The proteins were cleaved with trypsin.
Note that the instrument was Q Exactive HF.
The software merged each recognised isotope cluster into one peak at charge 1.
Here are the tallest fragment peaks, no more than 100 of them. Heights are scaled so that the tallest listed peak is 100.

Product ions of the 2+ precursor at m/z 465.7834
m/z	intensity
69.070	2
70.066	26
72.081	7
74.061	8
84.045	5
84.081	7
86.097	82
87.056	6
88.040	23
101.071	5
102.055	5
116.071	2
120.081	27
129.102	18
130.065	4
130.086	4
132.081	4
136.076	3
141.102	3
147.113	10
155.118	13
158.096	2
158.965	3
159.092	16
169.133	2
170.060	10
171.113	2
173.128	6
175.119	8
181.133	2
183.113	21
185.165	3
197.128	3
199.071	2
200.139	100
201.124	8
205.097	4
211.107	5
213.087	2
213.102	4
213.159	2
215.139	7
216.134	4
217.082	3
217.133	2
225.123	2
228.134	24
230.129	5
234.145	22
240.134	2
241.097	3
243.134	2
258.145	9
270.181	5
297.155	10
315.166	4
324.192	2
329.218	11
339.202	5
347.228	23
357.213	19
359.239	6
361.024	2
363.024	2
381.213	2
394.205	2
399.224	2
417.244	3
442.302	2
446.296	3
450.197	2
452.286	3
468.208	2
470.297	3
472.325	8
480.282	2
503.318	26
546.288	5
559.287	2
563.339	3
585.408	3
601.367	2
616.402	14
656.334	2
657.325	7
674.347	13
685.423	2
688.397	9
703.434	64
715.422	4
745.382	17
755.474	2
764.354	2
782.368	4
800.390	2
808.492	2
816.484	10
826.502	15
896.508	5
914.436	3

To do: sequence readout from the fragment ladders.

The precursor at m/z 465.7834, charge 2+, has a neutral mass of 929.552 Da.

The y ladder begins at 19.018 (water plus a proton) and is read from the C-terminus:
y1 147.113: +128.095 = K
y2 234.145: +87.032 = S
y3 347.228: +113.083 = L/I
y4 446.296: +99.068 = V
y5 503.318: +57.022 = G
y6 616.402: +113.084 = L/I
y7 703.434: +87.032 = S
Interval from the last y ion to the full peptide (MH+): 227.13 = a gap (could be A + R, or L/I + N, or Q + V, in either order)

b ladder (N-terminus first), start = proton (1.007):
b2 228.134: +227.127 = a gap (could be A + R, or L/I + N, or Q + V, in either order)
b3 315.166: +87.032 = S

Sequence with mass gaps: {227.127}SLGVLSK. I and L are not distinguished.

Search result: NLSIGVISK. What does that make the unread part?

Gap 227.127 -> NL (227.127)
The peptide's calculated mass is 929.555 Da.

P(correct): 0.99
Fragment assignments: y1 +K at 147.113, y2 +S at 234.145, y3 +I at 347.228, y4 +V at 446.296, y5 +G at 503.318, y6 +I at 616.402, y7 +S at 703.434, b2 +NL at 228.134, b3 +S at 315.166, y1-H2O at 129.102, y1-NH3 at 130.086, y2-H2O at 216.134, y3-H2O at 329.218, y4-NH3++ at 215.139, y7-H2O at 685.423, b2-NH3 at 211.107, b3-H2O at 297.155, a1 at 87.056, a2 at 200.139, internal-IG at 171.113, internal-LS-CO at 173.128, internal-LS-H2O at 183.113, internal-VI-CO at 185.165, internal-LS at 201.124, internal-VI at 213.159, internal-SIG-H2O at 240.134, internal-SIG at 258.145, internal-IGV at 270.181, internal-SIGV at 357.213, immonium V at 72.081, immonium K-NH3 at 84.081, immonium L/I at 86.097